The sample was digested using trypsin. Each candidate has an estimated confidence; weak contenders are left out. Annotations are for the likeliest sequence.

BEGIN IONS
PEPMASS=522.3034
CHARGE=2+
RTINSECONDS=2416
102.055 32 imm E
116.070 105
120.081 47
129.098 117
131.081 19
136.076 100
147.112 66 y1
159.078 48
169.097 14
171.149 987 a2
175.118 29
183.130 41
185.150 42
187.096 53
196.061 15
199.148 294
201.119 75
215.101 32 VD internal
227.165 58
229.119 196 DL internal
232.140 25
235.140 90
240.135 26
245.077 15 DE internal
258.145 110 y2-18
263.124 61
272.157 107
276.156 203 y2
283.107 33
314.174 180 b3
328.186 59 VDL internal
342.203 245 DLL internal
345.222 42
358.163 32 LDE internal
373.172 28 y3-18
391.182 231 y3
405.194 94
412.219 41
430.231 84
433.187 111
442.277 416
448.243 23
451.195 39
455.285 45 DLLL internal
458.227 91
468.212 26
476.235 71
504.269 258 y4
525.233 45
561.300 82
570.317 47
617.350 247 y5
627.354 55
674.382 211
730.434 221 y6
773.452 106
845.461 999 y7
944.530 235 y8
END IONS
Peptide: VVDLLLDEK
Probability: 0.99
Formula: C47H82N10O16
Explained intensity: 60%
Observed mass: 1042.592 Da
Order not fixed by the main ion series: none